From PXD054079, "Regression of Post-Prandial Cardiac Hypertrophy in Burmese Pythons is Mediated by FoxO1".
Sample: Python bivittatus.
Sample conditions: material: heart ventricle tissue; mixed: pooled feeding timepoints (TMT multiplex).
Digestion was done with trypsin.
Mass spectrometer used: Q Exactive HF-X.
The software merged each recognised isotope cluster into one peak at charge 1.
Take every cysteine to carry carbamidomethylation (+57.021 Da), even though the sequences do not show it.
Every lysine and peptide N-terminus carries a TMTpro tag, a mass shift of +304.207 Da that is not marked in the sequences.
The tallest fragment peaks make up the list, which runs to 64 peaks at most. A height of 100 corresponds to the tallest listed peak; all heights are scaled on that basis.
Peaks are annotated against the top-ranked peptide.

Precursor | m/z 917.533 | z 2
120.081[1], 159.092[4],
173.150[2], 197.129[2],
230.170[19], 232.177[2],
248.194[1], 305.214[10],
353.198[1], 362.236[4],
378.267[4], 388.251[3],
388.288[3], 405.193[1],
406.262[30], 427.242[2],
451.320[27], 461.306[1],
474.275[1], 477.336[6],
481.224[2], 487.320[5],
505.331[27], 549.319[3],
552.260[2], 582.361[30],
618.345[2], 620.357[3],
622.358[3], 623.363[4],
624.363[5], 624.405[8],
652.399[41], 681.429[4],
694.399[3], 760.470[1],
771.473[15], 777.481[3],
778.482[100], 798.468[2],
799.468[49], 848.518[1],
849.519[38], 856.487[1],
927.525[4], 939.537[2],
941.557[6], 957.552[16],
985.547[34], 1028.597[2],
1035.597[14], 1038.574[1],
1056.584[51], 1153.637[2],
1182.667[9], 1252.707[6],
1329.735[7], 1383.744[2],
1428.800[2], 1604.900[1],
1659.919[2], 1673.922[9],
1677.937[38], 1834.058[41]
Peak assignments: 451.32 = y1 +K | 582.36 = y2 +M | 681.43 = y3 +V | 778.48 = y4 +P | 849.52 = y5 +A | 1035.60 = y6 +W | 1182.67 = y7 +F | 1329.74 = y8 +F | 1428.80 = y9 +V | 406.26 = b1 +T | 505.33 = b2 +V | 652.40 = b3 +F | 799.47 = b4 +F | 985.55 = b5 +W | 1056.58 = b6 +A | 1153.64 = b7 +P | 1252.71 = b8 +V | 1383.74 = b9 +M | 760.47 = y4-H2O | 487.32 = b2-H2O | 1038.57 = b6-H2O | 378.27 = a1 | 477.34 = a2 | 624.41 = a3 | 771.47 = a4 | 957.55 = a5 | 1834.06 = p | 197.13 = internal PV | 405.19 = internal FWA | 481.22 = internal FFW | 552.26 = internal FFWA | 120.08 = imm. F | 159.09 = imm. W | 305.21 = whole tag
Interpretation: TVFFWAPVMK, probability 0.99
Modifications: only the fixed ones
Theoretical neutral mass: 1833.0508 Da
Bond coverage: 9 of 9
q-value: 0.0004
From protein: Mitochondrial pyruvate carrier (MPC2, A0A9F2R2T0)
Residues: 39-48
Taxon: Python bivittatus
Precursor neutral mass: 1833.051 Da
Order not fixed by the main ion series: none